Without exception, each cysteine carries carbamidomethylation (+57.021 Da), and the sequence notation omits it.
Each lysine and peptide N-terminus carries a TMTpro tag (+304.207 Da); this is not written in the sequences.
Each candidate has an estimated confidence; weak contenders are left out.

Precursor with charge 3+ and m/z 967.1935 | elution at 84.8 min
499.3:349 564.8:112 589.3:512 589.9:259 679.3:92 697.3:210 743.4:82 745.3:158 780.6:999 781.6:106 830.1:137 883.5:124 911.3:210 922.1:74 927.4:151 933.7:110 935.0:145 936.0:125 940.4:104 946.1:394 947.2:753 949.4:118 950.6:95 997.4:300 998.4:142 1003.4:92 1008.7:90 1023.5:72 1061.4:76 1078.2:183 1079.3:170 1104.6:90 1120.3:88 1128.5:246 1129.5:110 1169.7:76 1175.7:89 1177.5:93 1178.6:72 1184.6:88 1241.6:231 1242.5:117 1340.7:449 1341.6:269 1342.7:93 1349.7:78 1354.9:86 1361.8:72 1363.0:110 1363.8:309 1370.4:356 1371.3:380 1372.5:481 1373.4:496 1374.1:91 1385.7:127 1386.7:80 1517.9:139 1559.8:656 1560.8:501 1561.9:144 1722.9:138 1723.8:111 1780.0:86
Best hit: SASFWGGMLVPIGDKPSSIADR (prob. 99%)
Elemental formula: C118[13C]14H209N29[15N]4O37S; Explained intensity: 51%; Cleavages seen: 12 of 21; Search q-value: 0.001; Protein: Sorting and assembly machinery component 50 homolog (SAMM50, Q9Y512); Taxon: Homo sapiens; Specificity: one end was not made by the enzyme
Labelled peaks: 780.6 [y12^2] | 1559.8 [y12] | 589.3 [y8^2] | 1560.8 [y12+i] | 1340.7 [b10] | 499.3 [b7^2] | 997.4 [b7] | 1341.6 [b10+i] | 1128.5 [b8] | 1241.6 [b9] | 697.3 [b4] | 1078.2 [b15^2] | 745.3 [y7] | 998.4 [b7+i] | 1722.9 [b14] | 830.1 [y13^2] | 883.5 [b5] | 1242.5 [b9+i] | 564.8 [b8^2] | 1723.8 [b14+i] | 1129.5 [b8+i] | 1363.0 [b21^2] | 940.4 [b6] | 1177.5 [y8] | 679.3 [b4-H2O] | 1175.7 [y19^2] | 1349.7 [y10] | 1178.6 [y8+i]

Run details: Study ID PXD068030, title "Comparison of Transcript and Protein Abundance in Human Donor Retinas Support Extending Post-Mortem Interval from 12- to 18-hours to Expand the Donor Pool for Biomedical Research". This one is from Homo sapiens. Conditions of this sample: material: retina (macular punch inferior to fovea); mixed in multiplex: post-mortem interval 12 h and 18 h, 7 donors; fraction: high pH fraction 35% acetonitrile. Proteins were subjected to digestion with trypsin. Measured on Orbitrap Eclipse (CID). Fragment m/z values are accurate only to about 0.5.